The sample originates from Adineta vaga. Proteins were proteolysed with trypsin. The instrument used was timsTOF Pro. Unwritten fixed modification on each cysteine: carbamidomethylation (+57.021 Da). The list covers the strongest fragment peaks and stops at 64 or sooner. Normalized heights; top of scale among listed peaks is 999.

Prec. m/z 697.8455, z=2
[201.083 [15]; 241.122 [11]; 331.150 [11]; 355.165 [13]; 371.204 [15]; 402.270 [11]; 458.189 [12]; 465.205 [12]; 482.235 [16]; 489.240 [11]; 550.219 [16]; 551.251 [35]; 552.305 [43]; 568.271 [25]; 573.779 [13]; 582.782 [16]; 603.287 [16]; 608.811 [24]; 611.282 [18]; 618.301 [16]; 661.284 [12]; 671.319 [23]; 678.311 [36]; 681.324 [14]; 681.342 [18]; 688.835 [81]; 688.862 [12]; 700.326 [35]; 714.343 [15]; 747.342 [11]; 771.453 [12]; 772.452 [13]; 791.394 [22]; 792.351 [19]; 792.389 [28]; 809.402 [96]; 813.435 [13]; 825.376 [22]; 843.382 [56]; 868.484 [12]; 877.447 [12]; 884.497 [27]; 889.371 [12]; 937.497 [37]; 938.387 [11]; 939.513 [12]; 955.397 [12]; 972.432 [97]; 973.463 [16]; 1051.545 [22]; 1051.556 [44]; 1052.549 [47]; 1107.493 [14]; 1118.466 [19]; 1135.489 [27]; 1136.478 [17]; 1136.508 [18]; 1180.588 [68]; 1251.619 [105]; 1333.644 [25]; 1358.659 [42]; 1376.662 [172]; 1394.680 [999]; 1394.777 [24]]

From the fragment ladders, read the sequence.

Taking the precursor at m/z 697.8455 with its charge of 2+, we get a neutral mass of 1393.676 Da.

Reading the y ions from the C-terminus, with water plus a proton (19.018) as the start:
y(n) 552.305: +533.287 = residues not identified by this step
y(n) 681.342: +129.037 = E
y(n) 809.402: +128.060 = Q
y(n) 937.497: +128.095 = K
y(n) 1051.545: +114.048 = N
y(n) 1180.588: +129.043 = E
y(n) 1251.619: +71.031 = A
Step from the last y ion to MH+: 143.06 = T with the terminal +42.01

With a proton (1.007) as the starting point, the b ladder from the N-terminus reads:
b(n) 458.189: +457.182 = residues not identified by this step
b(n) 714.343: +256.154 = a gap consistent with K + Q
b(n) 843.382: +129.039 = E
b(n) 972.432: +129.050 = E
b(n) 1135.489: +163.057 = Y
The gap from the last b ion to the whole peptide (MH+, less water) is 241.18, which corresponds to a gap consistent with K + L/I

Combined: (+42.01)-TAENKQEEY[241.18]. These steps give only the mass of each gap.

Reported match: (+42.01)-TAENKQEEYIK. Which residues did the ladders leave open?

241.18 Da is IK, whose residues add up to 241.179.
Its calculated mass is 1393.673 Da, and the precursor gives 1393.676.

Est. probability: 99%
Matched peaks: 552.31 is y4 | 681.34 is y5 | 809.40 is y6 | 937.50 is y7 | 1051.55 is y8 | 1180.59 is y9 | 1251.62 is y10 | 458.19 is b4 | 714.34 is b6 | 843.38 is b7 | 972.43 is b8 | 1135.49 is b9 | 791.39 is y6-H2O | 792.39 is y6-NH3 | 568.27 is b5-H2O | 825.38 is b7-H2O | 955.40 is b8-NH3 | 1118.47 is b9-NH3 | 1107.49 is a9 | 688.84 is precursor-H2O²⁺ | 1394.68 is precursor | 371.20 is int NKQ | 550.22 is int QEEY